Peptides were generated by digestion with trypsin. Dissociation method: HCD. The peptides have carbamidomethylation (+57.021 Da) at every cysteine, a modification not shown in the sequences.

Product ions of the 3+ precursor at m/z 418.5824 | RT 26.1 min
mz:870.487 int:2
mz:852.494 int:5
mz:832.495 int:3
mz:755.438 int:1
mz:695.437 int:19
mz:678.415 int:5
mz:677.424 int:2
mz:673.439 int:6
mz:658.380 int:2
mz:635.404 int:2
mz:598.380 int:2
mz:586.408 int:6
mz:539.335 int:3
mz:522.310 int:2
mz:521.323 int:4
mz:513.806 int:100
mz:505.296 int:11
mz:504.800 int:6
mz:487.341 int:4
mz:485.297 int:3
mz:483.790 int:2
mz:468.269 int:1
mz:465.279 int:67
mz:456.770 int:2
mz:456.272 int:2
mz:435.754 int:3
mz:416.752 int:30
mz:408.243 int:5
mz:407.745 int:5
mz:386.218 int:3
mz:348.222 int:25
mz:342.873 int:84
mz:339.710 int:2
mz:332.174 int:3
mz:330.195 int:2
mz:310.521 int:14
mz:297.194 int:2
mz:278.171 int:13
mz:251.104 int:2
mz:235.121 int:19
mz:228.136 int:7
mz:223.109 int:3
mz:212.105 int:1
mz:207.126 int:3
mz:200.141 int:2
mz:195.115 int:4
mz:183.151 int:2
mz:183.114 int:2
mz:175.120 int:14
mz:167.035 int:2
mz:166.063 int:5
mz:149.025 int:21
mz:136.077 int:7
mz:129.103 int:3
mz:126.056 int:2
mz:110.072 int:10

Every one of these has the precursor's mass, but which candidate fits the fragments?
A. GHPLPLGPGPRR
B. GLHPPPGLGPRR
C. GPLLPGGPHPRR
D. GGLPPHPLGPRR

D. b and y ion matches: 2 for A, 3 for B, 1 for C and 10 for D.

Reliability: firm
Fragment annotation:
110.072 imm(H)
175.120 y1
195.115 internal-PP
200.141 a3
207.126 internal-PH-CO
228.136 b3
235.121 internal-PH
332.174 internal-PPH
339.710 y6-NH3++
342.873 y9+++
348.222 y6++
408.243 y7-NH3++
416.752 y7++
456.770 y8-NH3++
465.279 y8++
468.269 y4-NH3
485.297 y4
505.296 y9-NH3++
513.806 y9++
521.323 internal-PLGPR
598.380 y5
678.415 y6-NH3
695.437 y6
832.495 y7